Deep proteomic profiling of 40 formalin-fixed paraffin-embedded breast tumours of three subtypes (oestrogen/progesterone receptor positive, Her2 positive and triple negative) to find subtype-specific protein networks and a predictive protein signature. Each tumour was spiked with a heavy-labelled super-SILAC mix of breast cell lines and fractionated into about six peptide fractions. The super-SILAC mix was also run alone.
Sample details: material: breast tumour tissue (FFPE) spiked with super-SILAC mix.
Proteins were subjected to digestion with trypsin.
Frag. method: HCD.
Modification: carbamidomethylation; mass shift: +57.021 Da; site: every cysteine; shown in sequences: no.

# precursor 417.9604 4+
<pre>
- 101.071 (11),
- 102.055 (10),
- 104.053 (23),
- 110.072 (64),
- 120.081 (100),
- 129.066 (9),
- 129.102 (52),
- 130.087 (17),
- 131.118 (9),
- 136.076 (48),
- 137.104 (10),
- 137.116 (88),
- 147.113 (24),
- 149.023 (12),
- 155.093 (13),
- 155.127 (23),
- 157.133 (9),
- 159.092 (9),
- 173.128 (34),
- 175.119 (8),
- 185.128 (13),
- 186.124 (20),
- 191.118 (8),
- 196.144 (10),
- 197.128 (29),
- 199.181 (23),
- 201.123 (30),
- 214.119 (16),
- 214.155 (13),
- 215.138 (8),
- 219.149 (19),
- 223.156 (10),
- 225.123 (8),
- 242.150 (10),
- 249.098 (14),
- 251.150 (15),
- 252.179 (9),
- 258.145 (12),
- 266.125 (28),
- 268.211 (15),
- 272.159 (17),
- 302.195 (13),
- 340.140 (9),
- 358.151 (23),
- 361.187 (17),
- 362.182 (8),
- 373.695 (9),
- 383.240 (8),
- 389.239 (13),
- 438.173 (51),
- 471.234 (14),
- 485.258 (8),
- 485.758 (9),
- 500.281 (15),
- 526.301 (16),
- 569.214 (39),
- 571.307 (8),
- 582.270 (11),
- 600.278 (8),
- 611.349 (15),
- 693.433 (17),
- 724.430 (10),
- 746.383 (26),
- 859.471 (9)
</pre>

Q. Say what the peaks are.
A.
  147.113 y1
  389.239 y3
  526.301 y4
  746.383 y6
  373.695 y6++
  859.471 y7
  266.125 b2
  438.173 b4
  569.214 b5
  129.102 y1-H2O
  130.087 y1-NH3
  258.145 y2-H2O
  485.258 y8-H2O++
  485.758 y8-NH3++
  249.098 b2-NH3
  358.151 internal-GYH
  471.234 internal-IGYH
  101.071 imm Q
  102.055 imm E
  104.053 imm M
  110.072 imm H
  136.076 imm Y

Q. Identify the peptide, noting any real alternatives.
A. HQGN[Deamidated]MLQIGYHLEK [very high, 99%]

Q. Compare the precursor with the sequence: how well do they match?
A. The mass error is +2.1 ppm, as the calculated m/z is 417.9595.

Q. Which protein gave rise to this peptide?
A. Glycine N-acyltransferase-like protein 2 (GLYATL2, Q8WU03), residues 234 to 247.